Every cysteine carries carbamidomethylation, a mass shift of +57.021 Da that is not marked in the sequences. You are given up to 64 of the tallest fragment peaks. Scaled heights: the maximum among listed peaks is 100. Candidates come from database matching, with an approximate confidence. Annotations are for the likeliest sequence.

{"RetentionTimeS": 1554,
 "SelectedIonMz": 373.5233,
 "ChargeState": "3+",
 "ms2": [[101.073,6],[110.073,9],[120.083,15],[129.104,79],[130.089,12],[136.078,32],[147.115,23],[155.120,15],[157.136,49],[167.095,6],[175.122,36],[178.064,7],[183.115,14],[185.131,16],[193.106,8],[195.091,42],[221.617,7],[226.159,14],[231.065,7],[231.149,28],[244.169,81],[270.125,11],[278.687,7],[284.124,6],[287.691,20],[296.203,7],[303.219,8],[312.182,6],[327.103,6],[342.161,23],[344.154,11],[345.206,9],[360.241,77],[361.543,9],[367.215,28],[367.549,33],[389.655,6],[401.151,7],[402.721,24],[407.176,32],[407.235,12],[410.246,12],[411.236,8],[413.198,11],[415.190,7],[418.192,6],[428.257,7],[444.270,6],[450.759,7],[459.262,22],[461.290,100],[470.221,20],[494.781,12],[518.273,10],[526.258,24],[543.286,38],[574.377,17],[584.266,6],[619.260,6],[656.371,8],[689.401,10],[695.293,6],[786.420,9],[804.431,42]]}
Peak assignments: Imm-Q at 101.073, Imm-H at 110.073, Imm-F at 120.083, y_1-H2O at 129.104, y_1-NH3 at 130.089, Imm-Y at 136.078, y_1 at 147.115, a_2 at 167.095, b_2 at 195.091, y_2-H2O at 226.159, y_2 at 244.169, b_6-NH3++ at 284.124, b_3 at 342.161, y_3 at 407.235, b_4 at 413.198, b_5 at 470.221, y_4-NH3 at 518.273, b_6 at 584.266
Shortlist: {"GHFAGNQYPK": "99%"}
Modified residues: none | Formula: C51H71N15O14 | Bond coverage: 8 of 9 | Organism: Brochothrix thermosphacta | Measured neutral mass: 1117.548 Da
Probable co-eluting peptide: KALNDLTGKR (3+), giving y_1 at 175.122, y_2 at 303.219, y_3 at 360.241, y_4 at 461.290, y_5 at 574.377, y_6 at 689.401

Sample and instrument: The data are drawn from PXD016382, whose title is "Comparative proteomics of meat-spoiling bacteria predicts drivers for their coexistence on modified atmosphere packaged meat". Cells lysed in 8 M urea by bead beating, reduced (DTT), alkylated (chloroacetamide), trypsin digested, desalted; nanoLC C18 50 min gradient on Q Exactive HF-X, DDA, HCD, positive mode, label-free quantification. Sample conditions: material: bacterial cells; medium: meat simulation medium; time: exponential growth phase. Digestion enzyme: trypsin. Peptides were fragmented with HCD and the spectra were recorded on Q Exactive HF-X.